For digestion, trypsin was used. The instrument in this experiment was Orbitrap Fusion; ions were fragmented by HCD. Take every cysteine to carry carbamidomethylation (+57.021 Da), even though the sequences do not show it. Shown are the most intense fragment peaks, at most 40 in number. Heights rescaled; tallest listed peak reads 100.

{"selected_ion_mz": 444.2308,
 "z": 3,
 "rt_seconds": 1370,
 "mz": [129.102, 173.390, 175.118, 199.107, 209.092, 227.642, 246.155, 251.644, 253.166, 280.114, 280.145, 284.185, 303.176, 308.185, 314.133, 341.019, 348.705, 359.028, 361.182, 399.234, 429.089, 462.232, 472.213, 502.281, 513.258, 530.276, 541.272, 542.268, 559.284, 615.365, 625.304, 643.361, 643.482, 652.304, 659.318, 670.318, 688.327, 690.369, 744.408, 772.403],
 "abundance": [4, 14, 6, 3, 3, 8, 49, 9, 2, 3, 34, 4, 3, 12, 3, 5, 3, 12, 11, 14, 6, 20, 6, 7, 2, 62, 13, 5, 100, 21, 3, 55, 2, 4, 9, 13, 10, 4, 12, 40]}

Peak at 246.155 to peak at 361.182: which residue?
Peak-to-peak difference 115.027; matches aspartate (D), residue mass 115.027.

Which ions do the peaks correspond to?
y1 (175.118), internal PT (199.107), y2 (246.155), b2-NH3 (253.166), y5(2+) (280.145), internal PTD (314.133), y3 (361.182), b3 (399.234), y4 (462.232), a4 (502.281), b4 (530.276), y5-H2O (541.272), y5 (559.284), a5 (615.365), b5 (643.361), y6-H2O (670.318), y6 (688.327), a6 (744.408), b6 (772.403)

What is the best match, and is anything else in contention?
LREMIEPTDAR
Confidence: 99%